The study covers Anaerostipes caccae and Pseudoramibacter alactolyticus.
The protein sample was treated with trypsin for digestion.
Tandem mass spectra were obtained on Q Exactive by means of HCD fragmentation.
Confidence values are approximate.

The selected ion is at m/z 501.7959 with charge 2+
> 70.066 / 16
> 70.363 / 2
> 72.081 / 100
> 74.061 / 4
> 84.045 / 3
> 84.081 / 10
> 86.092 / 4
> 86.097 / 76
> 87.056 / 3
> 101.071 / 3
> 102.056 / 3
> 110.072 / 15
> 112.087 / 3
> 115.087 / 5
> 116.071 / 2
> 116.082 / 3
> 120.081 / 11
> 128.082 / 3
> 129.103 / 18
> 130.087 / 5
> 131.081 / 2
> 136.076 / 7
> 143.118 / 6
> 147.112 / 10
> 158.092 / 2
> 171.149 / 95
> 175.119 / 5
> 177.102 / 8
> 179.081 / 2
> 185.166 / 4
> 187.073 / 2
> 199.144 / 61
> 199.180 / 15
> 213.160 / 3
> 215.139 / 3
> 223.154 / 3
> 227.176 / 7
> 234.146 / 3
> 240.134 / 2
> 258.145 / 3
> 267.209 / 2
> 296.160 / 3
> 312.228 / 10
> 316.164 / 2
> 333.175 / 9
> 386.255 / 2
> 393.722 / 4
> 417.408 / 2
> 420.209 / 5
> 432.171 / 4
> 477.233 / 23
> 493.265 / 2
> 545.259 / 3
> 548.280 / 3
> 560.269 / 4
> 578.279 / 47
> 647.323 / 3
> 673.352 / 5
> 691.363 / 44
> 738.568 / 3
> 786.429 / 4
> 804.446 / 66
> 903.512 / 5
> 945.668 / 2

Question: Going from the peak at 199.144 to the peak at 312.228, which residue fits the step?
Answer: A residue mass of 113.084, that of leucine or isoleucine (L/I), matches the observed gap of 113.084.

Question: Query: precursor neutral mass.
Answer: M = (m/z − 1.00728) × 2 = 1001.577 Da.

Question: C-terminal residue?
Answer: That is lysine (K).

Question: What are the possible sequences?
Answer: VVILTGSGEK
Certainty: confident, 99%

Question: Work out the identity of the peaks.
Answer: 72.081: immonium V, 74.061: immonium T, 84.045: immonium E-H2O, 84.081: immonium K-NH3, 86.097: immonium L/I, 102.056: immonium E, 129.103: y1-H2O, 130.087: y1-NH3, 147.112: y1, 171.149: a2, 185.166: internal-VI-CO, 187.073: internal-GE, 199.144: b2, 199.180: internal-IL-CO, 213.160: internal-VI, 215.139: internal-LT, 227.176: internal-IL, 258.145: y2-H2O, 312.228: b3, 333.175: y3, 393.722: y8-H2O++, 420.209: y4, 477.233: y5, 560.269: y6-H2O, 578.279: y6, 673.352: y7-H2O, 691.363: y7, 786.429: y8-H2O, 804.446: y8, 903.512: y9